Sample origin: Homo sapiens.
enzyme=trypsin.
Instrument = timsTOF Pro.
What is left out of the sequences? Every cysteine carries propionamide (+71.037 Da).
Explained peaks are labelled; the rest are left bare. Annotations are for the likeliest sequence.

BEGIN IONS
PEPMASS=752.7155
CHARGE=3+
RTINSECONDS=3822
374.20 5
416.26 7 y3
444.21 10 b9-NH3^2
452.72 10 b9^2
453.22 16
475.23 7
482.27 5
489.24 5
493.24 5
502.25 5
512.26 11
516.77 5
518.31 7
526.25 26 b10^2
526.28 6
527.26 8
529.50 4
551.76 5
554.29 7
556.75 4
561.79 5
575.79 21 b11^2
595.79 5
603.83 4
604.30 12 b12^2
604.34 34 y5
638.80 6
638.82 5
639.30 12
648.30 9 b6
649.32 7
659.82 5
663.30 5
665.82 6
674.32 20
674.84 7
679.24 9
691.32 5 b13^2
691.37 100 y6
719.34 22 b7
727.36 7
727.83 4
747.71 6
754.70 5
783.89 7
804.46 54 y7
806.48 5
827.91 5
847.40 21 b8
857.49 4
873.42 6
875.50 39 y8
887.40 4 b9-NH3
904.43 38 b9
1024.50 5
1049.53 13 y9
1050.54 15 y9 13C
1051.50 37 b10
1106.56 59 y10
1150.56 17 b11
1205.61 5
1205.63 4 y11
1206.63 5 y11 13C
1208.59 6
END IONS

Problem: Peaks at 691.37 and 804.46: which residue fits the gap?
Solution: A gap of 113.09 fits leucine or isoleucine (L/I), residue mass 113.08.

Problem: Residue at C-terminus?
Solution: Arginine, i.e. R.

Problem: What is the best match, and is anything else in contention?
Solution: LHNPDAAQGFVGCALSSTIQR, confident

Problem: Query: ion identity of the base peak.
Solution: The peak at m/z 691.37 is the ion y6, which here means the last 6 residues (SSTIQR), charge 1+.

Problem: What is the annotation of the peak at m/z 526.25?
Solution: Ion: b10^2. m/z: 526.25. Corresponds to the first 10 residues (LHNPDAAQGF), charge 2+.

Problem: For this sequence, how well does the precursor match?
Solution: Error +5.7 ppm vs. calculated m/z 752.7112.

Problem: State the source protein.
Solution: Methanethiol oxidase (SELENBP1, Q13228), residues 256 to 276.